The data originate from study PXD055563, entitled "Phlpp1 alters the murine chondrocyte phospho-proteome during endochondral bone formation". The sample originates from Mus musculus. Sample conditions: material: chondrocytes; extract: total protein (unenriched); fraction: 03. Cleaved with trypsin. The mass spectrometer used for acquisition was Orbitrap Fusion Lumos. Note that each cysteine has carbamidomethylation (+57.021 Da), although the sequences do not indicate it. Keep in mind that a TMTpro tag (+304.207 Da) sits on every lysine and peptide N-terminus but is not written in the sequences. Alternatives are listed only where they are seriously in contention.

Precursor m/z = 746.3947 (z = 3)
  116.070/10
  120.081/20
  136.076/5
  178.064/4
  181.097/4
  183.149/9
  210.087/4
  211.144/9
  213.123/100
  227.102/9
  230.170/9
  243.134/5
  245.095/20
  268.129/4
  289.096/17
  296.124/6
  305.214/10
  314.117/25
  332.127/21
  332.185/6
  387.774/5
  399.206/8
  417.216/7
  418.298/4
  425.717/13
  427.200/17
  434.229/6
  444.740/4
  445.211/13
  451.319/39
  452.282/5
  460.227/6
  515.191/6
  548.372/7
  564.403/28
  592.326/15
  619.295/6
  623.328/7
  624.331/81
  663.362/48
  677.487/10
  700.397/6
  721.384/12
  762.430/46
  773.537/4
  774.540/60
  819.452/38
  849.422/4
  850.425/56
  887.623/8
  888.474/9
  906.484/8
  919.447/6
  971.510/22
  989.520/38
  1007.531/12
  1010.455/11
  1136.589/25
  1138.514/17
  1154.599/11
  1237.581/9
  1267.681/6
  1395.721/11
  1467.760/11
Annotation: 116.070 (y1 +P) | 213.123 (y2 +P) | 592.326 (b3 +GTE) | 663.362 (b4 +A) | 762.430 (b5 +V) | 819.452 (b6 +G) | 906.484 (b7 +S) | 1007.531 (b8 +T) | 1154.599 (b9 +F) | 1267.681 (b10 +L) | 1467.760 (b12 +EA) | 888.474 (b7-H2O) | 989.520 (b8-H2O) | 1136.589 (b9-H2O) | 314.117 (internal PM(ox)S-H2O) | 332.127 (internal PM(ox)S) | 445.211 (internal IPM(ox)S) | 120.081 (imm(F)) | 305.214 (whole tag)
Best hit: GTEAVGSTFLEAIPM(ox)SLPP
How sure: favoured, 70%
Close rivals: GTEAVGSTFLEAIP(ox)MSLPP, outside chance, 30%
These differ only in where the modification sits.
Protein match: Alpha-1-antiproteinase (SERPINA1, P34955)
Location: 366-384
Observed mass: 2236.162 Da